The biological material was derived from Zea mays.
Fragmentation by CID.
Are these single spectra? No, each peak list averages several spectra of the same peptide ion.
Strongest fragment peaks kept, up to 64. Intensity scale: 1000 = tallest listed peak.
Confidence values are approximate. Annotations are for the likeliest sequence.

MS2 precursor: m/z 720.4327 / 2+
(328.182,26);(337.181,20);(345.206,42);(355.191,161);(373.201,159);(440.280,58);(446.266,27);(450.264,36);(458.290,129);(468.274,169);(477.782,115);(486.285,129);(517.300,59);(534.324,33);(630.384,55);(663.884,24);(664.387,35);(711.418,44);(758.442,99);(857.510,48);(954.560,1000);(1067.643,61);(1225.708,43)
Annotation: 446.266 y4 | 517.300 y5 +A | 630.384 y6 +L | 758.442 y7 +Q | 857.510 y8 +V | 954.560 y9 +P | 477.782 y9(2+) | 1067.643 y10 +I | 534.324 y10(2+) | 1225.708 y12 +GT | 663.884 y13(2+) +T | 373.201 b4 | 486.285 b5 +I | 355.191 b4-18 | 468.274 b5-18 | 664.387 b7-18 | 345.206 a4 | 458.290 a5 | 711.418 p-18(2+)
Assignment: LTGTIPVQLAALSR [secure]
Modifications: none
Molecular formula: C64H114N18O19
Explained intensity: 95%
Backbone bonds with an ion: 9 of 13
Order not fixed by the main ion series: G3-T4, A11-R14